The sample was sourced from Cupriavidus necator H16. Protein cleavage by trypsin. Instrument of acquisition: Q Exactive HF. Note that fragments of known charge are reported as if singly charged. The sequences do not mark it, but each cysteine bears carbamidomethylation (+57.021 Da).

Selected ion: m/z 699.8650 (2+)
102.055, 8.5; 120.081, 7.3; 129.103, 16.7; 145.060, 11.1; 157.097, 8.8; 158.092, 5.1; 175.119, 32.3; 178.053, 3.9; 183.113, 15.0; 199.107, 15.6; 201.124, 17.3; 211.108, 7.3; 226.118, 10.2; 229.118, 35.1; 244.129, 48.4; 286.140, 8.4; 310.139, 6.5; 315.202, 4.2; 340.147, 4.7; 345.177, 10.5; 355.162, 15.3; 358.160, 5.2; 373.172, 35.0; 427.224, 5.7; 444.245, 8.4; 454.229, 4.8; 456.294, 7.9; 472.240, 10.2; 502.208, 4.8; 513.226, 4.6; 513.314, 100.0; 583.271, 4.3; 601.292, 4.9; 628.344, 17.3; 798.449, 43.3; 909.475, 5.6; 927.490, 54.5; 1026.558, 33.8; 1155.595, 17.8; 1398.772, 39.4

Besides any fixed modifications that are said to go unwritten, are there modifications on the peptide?
Nope.

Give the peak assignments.
175.12 is y1, 456.29 is y4, 513.31 is y5, 628.34 is y6, 798.45 is y8, 927.49 is y9, 1026.56 is y10, 1155.60 is y11, 145.06 is b2, 244.13 is b3, 373.17 is b4, 472.24 is b5, 158.09 is y1-NH3, 909.48 is y9-H2O, 226.12 is b3-H2O, 355.16 is b4-H2O, 454.23 is b5-H2O, 583.27 is b6-H2O, 345.18 is a4, 444.25 is a5, 129.10 is int GV-CO, 157.10 is int GV, 201.12 is int VE-CO, 211.11 is int VE-H2O, 229.12 is int VE, 286.14 is int GVE, 358.16 is int EVE, 102.06 is immonium E

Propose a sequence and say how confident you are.
SGVEVEVADGPALR [very high, 99%]